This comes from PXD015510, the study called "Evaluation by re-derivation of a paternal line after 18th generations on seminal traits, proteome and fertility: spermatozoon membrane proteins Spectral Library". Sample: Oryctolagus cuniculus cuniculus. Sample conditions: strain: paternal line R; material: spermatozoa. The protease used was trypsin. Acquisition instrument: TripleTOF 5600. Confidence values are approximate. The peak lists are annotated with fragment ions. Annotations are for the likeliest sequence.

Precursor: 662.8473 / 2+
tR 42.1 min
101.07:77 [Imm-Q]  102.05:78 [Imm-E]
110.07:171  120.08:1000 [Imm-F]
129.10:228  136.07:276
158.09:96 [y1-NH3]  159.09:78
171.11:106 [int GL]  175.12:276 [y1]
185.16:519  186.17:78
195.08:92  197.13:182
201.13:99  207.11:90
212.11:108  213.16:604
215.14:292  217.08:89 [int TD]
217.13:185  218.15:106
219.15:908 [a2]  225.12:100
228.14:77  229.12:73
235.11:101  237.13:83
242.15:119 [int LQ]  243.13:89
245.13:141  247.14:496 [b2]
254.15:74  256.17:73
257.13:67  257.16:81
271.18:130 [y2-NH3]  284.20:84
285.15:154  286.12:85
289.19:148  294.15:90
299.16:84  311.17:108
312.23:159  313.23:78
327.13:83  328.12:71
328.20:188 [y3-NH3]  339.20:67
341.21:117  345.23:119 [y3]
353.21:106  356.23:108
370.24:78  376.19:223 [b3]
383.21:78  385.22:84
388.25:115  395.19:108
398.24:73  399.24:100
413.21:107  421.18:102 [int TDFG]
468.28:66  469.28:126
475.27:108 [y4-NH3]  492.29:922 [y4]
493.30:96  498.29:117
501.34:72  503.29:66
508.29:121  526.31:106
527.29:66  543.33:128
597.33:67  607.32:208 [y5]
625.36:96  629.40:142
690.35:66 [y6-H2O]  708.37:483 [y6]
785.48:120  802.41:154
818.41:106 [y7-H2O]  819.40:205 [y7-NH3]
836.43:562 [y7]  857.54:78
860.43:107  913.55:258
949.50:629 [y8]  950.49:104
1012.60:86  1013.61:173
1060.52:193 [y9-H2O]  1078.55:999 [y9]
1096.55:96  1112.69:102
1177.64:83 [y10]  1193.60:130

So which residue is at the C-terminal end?
R (arginine).

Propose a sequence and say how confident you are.
FVELQTDFGLR - 99%

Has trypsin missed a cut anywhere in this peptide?
The peptide contains none.